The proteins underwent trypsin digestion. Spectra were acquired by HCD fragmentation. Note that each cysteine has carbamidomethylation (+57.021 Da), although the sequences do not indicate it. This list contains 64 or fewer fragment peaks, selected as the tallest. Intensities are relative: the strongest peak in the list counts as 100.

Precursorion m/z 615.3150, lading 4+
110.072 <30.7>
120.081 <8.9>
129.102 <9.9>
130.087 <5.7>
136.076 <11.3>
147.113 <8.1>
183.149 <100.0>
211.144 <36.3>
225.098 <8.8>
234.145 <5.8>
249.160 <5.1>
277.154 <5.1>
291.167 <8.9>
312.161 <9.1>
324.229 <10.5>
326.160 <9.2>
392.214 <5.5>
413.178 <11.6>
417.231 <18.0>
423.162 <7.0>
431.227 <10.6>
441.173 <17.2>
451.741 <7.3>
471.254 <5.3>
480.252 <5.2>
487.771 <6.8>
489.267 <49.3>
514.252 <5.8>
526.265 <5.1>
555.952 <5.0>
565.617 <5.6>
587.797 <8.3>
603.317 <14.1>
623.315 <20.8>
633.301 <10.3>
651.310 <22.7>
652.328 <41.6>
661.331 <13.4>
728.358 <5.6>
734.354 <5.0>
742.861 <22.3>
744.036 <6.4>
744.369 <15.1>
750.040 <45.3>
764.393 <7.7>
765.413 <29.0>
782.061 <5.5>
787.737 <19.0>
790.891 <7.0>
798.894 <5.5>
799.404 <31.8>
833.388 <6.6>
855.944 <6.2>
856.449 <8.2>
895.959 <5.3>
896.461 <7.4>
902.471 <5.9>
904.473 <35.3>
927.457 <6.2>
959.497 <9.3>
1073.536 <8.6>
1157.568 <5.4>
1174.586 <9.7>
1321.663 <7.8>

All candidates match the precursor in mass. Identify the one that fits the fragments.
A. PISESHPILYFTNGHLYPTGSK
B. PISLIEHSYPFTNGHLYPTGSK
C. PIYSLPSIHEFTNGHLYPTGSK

PISESHPILYFTNGHLYPTGSK, choice A. How many b and y ions match? 29 for A, 19 for B and 19 for C.

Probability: 0.99
Peak identities:
y_1+ 147.113
y_2+ 234.145
y_3+ 291.167
y_4+ 392.214
y_5+ 489.267
y_6+ 652.328
y_7+ 765.413
y_8+ 902.471
y_8++ 451.741
y_9+ 959.497
y_9++ 480.252
y_10+ 1073.536
y_11+ 1174.586
y_11++ 587.797
y_12+ 1321.663
y_12++ 661.331
y_13++ 742.861
y_14++ 799.404
y_15++ 855.944
y_16++ 904.473
y_16+++ 603.317
y_20+++ 750.040
y_21+++ 787.737
b_2+ 211.144
b_5+ 514.252
b_6+ 651.310
b_6++ 326.160
b_8++ 431.227
b_9++ 487.771
y_1-H2O+ 129.102
y_1-NH3+ 130.087
y_5-H2O+ 471.254
y_11-NH3+ 1157.568
y_13-NH3++ 734.354
y_14-NH3++ 790.891
y_16-NH3++ 895.959
b_6-H2O+ 633.301
a_2+ 183.149
a_6+ 623.315
int SH 225.098
int LY-CO 249.160
int LY 277.154
int PIL 324.229
int SESH 441.173
Imm-H 110.072
Imm-F 120.081
Imm-Y 136.076
y_15++ 13C 856.449
y_16-NH3++ 13C 896.461